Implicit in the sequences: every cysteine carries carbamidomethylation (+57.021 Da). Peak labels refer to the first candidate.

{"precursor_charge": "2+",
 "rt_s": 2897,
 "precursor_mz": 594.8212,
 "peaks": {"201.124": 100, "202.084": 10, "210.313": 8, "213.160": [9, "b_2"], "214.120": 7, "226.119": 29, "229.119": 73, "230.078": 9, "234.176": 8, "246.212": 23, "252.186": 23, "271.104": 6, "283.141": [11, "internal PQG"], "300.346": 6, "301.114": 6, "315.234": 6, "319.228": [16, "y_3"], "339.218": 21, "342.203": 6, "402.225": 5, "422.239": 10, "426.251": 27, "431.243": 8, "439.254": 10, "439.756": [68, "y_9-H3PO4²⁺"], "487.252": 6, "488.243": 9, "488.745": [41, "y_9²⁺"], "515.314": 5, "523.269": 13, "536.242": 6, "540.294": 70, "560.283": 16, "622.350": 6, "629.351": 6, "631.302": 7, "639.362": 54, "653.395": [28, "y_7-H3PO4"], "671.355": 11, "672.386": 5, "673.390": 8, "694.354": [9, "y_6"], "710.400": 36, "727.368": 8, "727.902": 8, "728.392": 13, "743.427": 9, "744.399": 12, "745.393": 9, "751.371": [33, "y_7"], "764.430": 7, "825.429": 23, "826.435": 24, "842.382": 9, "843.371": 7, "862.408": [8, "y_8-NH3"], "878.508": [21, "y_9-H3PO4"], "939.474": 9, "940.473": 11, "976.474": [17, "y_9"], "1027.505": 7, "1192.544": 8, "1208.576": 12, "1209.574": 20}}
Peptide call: VLPQGPPT[Phospho]PAK[Label:2H(4)] 0.65

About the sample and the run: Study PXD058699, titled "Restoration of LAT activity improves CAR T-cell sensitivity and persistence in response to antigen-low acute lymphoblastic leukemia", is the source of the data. The sample was obtained from Homo sapiens. Enzymatic digestion was performed using trypsin. Instrument: Q Exactive HF-X (fragmentation by HCD).